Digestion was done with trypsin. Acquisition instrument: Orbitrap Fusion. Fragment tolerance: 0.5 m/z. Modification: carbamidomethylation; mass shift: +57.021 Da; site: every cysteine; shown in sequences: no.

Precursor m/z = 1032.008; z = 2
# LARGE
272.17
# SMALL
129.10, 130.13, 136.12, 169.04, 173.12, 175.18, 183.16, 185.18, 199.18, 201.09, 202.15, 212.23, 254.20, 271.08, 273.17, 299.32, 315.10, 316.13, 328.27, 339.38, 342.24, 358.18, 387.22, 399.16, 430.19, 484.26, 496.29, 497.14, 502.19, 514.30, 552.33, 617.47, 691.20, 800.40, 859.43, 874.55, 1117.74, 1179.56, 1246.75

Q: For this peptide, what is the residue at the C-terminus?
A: That is arginine (R).

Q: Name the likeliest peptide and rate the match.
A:
1) SNNPTFGVEEEFLLVDPR | 0.99

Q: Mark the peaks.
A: y1 = 175.18 | b2-NH3 = 185.18 | b2 = 202.15 | y2-H2O = 254.20 | y2 = 272.17 | b3-NH3 = 299.32 | b3 = 316.13 | y3 = 387.22 | b5-H2O = 496.29 | b5-NH3 = 497.14 | b5 = 514.30 | b8-NH3 = 800.40 | y7 = 859.43 | y15²⁺ = 874.55 | y9 = 1117.74 | y10 = 1246.75

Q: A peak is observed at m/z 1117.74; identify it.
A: The m/z 1117.74 peak is y9, meaning the last 9 residues (EEFLLVDPR), charge 1+.

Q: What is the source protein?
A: Putative glutamate--cysteine ligase 2-3 (MSMEG_5590, A0R3T8), residues 2 to 19.

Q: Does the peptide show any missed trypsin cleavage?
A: None were missed.